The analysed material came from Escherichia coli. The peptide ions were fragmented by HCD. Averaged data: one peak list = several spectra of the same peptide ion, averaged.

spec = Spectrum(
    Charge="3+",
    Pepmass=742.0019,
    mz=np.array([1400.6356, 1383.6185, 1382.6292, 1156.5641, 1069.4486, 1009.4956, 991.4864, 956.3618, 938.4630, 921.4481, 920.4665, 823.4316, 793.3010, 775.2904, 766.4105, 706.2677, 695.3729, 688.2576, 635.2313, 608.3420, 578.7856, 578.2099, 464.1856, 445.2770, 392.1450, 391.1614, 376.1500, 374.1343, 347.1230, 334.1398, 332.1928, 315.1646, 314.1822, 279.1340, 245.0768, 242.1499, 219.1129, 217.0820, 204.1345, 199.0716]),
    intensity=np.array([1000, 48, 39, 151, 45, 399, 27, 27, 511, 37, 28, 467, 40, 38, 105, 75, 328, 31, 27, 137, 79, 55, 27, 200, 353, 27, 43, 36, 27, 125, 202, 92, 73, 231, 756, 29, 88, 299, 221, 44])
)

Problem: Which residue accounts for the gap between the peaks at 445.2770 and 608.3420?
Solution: The gap amounts to 163.0650; the matching residue is tyrosine (Y) at residue mass 163.0633.

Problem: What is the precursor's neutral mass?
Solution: That works out to 2222.984 Da: (m/z − 1.00728) × 3.

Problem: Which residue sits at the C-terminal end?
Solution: K (lysine).

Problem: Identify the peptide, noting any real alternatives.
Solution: C(+57.02)RFM(+15.99)GRDEFADGASYLQGK (99%)

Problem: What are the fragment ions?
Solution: {"y2": 204.1345, "internal-DE-CO": 217.0820, "internal-FA": 219.1129, "internal-LQ": 242.1499, "internal-DE": 245.0768, "y3-H2O": 314.1822, "y3-NH3": 315.1646, "y3": 332.1928, "internal-FAD": 334.1398, "internal-DEF-H2O": 374.1343, "internal-FADG": 391.1614, "internal-DEF": 392.1450, "y4": 445.2770, "y11^2+": 578.7856, "y5": 608.3420, "y6": 695.3729, "y7": 766.4105, "y8": 823.4316, "y9": 938.4630, "y10-H2O": 991.4864, "y10": 1009.4956, "y11": 1156.5641, "y13-H2O": 1382.6292, "y13-NH3": 1383.6185, "y13": 1400.6356}

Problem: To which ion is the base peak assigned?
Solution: m/z 1400.6356 is due to y13, that is, the last 13 residues (DEFADGASYLQGK), charge 1+.

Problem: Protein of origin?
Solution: Ketol-acid reductoisomerase (NADP(+)) (ilvC, P05793), residues 20 to 38.